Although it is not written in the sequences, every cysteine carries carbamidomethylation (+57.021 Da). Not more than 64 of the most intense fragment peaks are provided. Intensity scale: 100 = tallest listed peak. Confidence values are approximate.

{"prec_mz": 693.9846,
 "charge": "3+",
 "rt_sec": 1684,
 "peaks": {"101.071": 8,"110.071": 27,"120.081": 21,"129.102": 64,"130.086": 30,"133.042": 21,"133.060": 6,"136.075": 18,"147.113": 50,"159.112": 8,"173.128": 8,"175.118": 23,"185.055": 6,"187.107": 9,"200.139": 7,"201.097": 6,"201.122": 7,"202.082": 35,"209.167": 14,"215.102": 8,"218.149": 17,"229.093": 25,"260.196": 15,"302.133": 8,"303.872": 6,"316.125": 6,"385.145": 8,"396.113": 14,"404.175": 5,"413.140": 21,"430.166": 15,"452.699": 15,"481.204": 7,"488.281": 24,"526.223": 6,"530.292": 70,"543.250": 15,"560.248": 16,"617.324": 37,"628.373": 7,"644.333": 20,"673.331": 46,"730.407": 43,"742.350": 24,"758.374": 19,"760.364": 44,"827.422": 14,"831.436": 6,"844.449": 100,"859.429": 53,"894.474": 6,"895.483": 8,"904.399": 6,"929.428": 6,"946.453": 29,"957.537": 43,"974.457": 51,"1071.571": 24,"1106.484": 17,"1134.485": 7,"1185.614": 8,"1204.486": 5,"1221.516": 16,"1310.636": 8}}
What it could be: unidentified

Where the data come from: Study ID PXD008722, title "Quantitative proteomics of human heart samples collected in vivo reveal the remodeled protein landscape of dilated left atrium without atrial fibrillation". The origin of the sample is Homo sapiens. Conditions of this sample: material: right atrium biopsy; clinical group: mitral valve regurgitation; fraction: 11. The proteins had been digested by trypsin. Peptides were fragmented with HCD and the spectra were recorded on Q Exactive.